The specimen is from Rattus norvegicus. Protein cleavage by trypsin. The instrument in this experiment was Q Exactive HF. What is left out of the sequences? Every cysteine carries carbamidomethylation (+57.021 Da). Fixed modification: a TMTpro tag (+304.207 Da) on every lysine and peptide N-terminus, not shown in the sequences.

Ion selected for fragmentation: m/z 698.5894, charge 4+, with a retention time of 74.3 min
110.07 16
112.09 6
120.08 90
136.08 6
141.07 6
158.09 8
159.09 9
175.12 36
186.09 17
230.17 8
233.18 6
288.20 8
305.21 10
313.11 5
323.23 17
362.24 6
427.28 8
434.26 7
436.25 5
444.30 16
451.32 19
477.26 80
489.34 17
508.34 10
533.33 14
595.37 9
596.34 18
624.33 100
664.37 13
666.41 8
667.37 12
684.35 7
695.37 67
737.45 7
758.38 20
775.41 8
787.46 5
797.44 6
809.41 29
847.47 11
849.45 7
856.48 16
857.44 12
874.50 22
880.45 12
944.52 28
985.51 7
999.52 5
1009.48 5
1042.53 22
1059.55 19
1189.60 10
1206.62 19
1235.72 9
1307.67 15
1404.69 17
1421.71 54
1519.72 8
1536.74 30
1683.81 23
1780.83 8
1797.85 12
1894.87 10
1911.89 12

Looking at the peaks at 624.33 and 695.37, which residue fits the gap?
Spacing 71.04 -> alanine (A), residue mass 71.04.

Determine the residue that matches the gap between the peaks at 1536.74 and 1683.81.
The gap is 147.07, which matches phenylalanine (F), residue mass 147.07.

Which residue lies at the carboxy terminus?
R (arginine).

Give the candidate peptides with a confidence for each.
GDFANANNFDNTFGQVSEDLRR [0.99]

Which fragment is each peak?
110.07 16 unknown
112.09 6 R-NH3 immonium
120.08 90 F immonium
136.08 6 unknown
141.07 6 unknown
158.09 8 y1-NH3
159.09 9 unknown
175.12 36 y1
186.09 17 internal AN
230.17 8 unknown
233.18 6 unknown
288.20 8 unknown
305.21 10 intact tag
313.11 5 unknown
323.23 17 unknown
362.24 6 b1
427.28 8 y3-NH3
434.26 7 unknown
436.25 5 unknown
444.30 16 y3
451.32 19 unknown
477.26 80 b2
489.34 17 unknown
508.34 10 unknown
533.33 14 unknown
595.37 9 unknown
596.34 18 a3
624.33 100 b3
664.37 13 unknown
666.41 8 unknown
667.37 12 a4
684.35 7 unknown
695.37 67 b4
737.45 7 unknown
758.38 20 y6-NH3
775.41 8 y6
787.46 5 unknown
797.44 6 unknown
809.41 29 b5
847.47 11 unknown
849.45 7 unknown
856.48 16 unknown
857.44 12 y7-NH3
874.50 22 unknown
880.45 12 b6
944.52 28 unknown
985.51 7 y8-NH3
999.52 5 unknown
1009.48 5 unknown
1042.53 22 y9-NH3
1059.55 19 y9
1189.60 10 y10-NH3
1206.62 19 y10
1235.72 9 unknown
1307.67 15 y11
1404.69 17 y12-NH3
1421.71 54 y12
1519.72 8 y13-NH3
1536.74 30 y13
1683.81 23 y14
1780.83 8 y15-NH3
1797.85 12 y15
1894.87 10 y16-NH3
1911.89 12 y16

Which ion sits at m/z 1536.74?
m/z 1536.74, ion y13, the last 13 residues (DNTFGQVSEDLRR), charge 1+.

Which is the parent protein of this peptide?
Fibrinogen alpha chain (Fga, P06399), residues 116 to 137.